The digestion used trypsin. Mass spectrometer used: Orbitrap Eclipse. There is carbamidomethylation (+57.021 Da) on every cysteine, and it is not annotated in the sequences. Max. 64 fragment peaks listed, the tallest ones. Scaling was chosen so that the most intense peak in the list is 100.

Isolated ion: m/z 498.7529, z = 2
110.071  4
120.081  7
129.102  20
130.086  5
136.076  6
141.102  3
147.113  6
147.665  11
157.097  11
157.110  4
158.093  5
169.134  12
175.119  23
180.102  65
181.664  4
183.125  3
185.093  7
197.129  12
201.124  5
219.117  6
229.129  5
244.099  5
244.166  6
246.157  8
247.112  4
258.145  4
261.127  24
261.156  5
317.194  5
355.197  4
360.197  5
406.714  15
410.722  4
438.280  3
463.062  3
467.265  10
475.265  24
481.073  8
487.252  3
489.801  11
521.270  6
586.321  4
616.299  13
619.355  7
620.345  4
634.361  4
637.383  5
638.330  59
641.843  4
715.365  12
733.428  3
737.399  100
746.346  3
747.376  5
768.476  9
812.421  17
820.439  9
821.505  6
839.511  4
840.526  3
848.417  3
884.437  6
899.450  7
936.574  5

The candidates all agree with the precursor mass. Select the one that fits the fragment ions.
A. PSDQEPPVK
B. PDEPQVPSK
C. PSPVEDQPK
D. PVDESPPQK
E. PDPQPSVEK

C, PSPVEDQPK. Matching b and y ions: 5 for A, 2 for B, 9 for C, 3 for D and 2 for E.

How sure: confident
Labelled peaks: y1 (147.113) | y2 (244.166) | y4 (487.252) | y5 (616.299) | y6 (715.365) | y7 (812.421) | y7^2 (406.714) | y8 (899.450) | b2 (185.093) | y1-18 (129.102) | y1-17 (130.086) | y3-17 (355.197) | a2 (157.097)